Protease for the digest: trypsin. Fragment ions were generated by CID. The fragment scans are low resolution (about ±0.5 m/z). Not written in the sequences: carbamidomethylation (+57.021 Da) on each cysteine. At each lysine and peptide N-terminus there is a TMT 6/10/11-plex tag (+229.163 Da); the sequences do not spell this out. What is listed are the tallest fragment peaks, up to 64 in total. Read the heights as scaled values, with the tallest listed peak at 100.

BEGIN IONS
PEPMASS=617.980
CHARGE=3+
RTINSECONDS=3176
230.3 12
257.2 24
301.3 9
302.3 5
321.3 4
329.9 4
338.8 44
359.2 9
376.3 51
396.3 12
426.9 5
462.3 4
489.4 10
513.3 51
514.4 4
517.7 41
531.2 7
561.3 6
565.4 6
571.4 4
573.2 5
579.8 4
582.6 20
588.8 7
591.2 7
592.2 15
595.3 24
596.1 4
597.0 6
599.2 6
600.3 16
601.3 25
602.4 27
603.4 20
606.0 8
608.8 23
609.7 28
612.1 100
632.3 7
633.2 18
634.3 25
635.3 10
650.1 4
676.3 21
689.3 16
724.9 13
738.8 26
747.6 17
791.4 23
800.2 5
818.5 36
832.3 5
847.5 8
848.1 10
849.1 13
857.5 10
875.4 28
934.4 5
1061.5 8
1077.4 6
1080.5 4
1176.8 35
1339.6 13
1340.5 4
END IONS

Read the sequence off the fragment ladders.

Given a precursor m/z of 617.980 and a charge of 3+, the neutral mass equals 1850.918 Da.

Here is the y series, read from the C-terminus and starting from water plus a proton (19.018):
y1 376.3: +357.3 = K(+229.16)
y2 513.3: +137.0 = H
y3 676.3: +163.0 = Y
y4 791.4: +115.1 = D
Last y ion to MH+: 1060.5 = an unread stretch

b series, read from the N-terminus, starting from a proton (1.007):
b1 359.2: +358.2 = E with the terminal +229.16
b3 561.3: +202.1 = perhaps A + M, or D + S, or T + T (order unknown)
b4 689.3: +128.0 = Q
b5 818.5: +129.2 = E
b6 875.4: +56.9 = G
b7 1061.5: +186.1 = W
b8 1176.8: +115.3 = D
b9 1339.6: +162.8 = Y
From the end of the b ladder to the whole peptide (MH+, less water): 494.3 = perhaps H + K(+229.16) (order unknown)

Partial sequence: E[202.1]QEGWDYHK.

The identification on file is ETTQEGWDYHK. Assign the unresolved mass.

202.1 = TT (calculated 202.095)
Peptide mass: 1850.920 Da (calculated).

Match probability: 99%
Explained peaks: {"376.3": "y(1)", "513.3": "y(2)", "257.2": "y(2)++", "676.3": "y(3)", "338.8": "y(3)++", "791.4": "y(4)", "396.3": "y(4)++", "489.4": "y(5)++", "517.7": "y(6)++", "582.6": "y(7)++", "747.6": "y(10)++", "359.2": "b(1)", "561.3": "b(3)", "689.3": "b(4)", "818.5": "b(5)", "875.4": "b(6)", "1061.5": "b(7)", "531.2": "b(7)++", "1176.8": "b(8)", "588.8": "b(8)++", "1339.6": "b(9)", "738.8": "b(10)++", "857.5": "b(6)-H2O", "579.8": "b(8)-H2O++", "612.1": "parent-H2O+++", "514.4": "y(2) M+1", "1340.5": "b(9) M+1"}